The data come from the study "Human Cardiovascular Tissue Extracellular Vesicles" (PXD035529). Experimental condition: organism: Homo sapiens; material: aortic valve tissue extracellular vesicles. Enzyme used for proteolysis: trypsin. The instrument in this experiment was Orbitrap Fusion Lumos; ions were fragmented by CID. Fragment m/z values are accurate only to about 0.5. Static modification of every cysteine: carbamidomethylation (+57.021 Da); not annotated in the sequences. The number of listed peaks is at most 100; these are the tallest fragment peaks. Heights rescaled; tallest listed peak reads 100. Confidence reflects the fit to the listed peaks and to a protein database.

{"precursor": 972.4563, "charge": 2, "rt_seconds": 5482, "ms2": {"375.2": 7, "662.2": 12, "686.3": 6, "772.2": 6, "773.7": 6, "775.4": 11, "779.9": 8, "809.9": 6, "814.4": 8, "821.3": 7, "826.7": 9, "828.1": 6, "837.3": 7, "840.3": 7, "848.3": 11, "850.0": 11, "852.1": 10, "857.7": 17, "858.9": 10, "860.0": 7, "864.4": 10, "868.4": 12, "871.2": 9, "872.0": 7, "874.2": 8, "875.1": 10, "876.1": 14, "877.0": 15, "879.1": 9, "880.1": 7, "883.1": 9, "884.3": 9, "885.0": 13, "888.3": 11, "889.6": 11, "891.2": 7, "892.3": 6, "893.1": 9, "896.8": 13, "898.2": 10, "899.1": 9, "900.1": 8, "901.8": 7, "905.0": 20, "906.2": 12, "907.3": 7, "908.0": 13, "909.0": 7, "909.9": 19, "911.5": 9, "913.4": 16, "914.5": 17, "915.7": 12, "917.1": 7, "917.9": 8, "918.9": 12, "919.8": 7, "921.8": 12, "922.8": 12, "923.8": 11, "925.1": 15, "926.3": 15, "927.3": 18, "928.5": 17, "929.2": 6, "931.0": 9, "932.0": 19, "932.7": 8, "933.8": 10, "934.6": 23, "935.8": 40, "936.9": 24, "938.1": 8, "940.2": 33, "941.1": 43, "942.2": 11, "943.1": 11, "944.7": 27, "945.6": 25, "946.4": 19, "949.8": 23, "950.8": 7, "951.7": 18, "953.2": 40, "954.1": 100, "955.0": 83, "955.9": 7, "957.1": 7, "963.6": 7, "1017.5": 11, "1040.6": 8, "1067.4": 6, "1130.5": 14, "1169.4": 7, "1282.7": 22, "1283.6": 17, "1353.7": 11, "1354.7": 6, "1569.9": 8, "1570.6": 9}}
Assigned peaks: 375.2 -> y(4), 662.2 -> y(7), 775.4 -> y(8), 814.4 -> b(8), 927.3 -> b(9), 963.6 -> precursor-H2O++, 1017.5 -> y(10), 1040.6 -> b(10), 1130.5 -> y(11), 1169.4 -> b(11), 1282.7 -> b(12), 1283.6 -> b(12) iso1, 1353.7 -> b(13), 1354.7 -> b(13) iso1, 1569.9 -> b(15)
Potential peptides: {"EDAQVAAEILEIADTPSGD": 0.35, "another sequence or form": 0.65}